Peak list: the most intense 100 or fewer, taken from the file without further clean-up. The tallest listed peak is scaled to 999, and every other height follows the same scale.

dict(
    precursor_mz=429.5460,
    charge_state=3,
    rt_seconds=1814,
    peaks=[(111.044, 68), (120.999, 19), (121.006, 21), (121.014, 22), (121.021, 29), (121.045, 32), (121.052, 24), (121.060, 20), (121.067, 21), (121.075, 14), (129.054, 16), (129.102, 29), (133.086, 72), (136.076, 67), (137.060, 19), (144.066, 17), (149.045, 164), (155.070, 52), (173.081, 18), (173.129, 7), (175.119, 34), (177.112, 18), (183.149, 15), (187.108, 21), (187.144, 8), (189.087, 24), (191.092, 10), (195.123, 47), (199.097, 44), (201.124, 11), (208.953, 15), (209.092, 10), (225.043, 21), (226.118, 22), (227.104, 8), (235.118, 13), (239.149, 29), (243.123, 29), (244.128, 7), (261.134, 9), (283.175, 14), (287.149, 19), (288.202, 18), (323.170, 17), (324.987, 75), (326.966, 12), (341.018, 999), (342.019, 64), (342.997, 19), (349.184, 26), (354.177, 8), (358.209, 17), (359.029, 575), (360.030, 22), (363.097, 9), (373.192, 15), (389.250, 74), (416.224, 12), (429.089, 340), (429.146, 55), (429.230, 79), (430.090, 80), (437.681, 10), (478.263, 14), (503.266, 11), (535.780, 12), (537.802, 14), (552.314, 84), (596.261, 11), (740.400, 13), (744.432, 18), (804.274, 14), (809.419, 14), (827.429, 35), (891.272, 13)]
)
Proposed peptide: DTDKSSTYTLR, 0.90
Modified residues: none; Chemical formula: C53H87N15O22; Monoisotopic mass: 1285.6150 Da; Share of listed intensity explained: 10%; Backbone bonds with an ion: 8 of 10; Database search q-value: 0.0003; Protein's organism: Homo sapiens; Order not fixed by the main ion series: D1-T2, S6-T7
Fragment annotation: y4 (552.31), y3 (389.25), Imm-Y (136.08), y7 (827.43), y1 (175.12), a2 (189.09), y2 (288.20), y8++ (478.26), y7-H2O (809.42), y6 (740.40), y9++ (535.78)

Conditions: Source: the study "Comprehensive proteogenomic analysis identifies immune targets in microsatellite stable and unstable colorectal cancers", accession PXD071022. Taxon: Homo sapiens. Experimental condition: material: primary tumor tissue (colon); clinical group: colorectal adenocarcinoma; extract: HLA class I peptides (W6/32 immunoprecipitation). Digestion: none; peptides measured without protease treatment. Run on Orbitrap Ascend.